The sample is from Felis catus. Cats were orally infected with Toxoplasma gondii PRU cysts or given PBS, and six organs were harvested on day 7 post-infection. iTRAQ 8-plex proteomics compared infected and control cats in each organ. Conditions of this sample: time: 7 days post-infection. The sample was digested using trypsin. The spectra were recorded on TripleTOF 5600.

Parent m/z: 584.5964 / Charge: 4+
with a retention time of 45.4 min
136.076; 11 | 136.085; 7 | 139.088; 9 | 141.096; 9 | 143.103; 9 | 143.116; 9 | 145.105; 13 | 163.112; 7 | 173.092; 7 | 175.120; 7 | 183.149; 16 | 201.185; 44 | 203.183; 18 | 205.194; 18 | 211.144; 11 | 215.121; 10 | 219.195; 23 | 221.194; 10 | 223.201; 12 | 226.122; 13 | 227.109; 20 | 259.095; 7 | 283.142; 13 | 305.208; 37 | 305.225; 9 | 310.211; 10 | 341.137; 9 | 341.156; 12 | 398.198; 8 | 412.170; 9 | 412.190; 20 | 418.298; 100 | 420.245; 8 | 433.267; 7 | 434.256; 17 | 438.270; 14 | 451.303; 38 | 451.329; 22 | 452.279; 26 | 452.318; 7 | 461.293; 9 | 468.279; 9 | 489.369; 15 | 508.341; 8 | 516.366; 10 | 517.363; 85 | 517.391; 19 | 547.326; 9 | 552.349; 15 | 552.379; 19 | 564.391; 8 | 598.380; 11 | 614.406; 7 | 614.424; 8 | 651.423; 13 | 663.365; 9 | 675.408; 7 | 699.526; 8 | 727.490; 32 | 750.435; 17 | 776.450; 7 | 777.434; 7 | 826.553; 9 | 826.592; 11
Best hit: (+304.21)-LVPLVQATFPENAVTK(+304.21)
How sure: high, 90%
Alternatives: nothing close
PTMs: an iTRAQ 8-plex tag on the N-terminus and an iTRAQ 8-plex tag on K16 | Monoisotopic mass: 2334.3772 Da | Cleavages seen: 5 of 15 | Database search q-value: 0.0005 | Order not fixed by the main ion series: V5-A13, V14-K16
Ions assigned:
  418.30 b1
  517.36 b2
  727.49 b4
  489.37 a2
  438.27 internal PLVQ
  651.42 y3
  310.21 internal VPL
  614.42 b3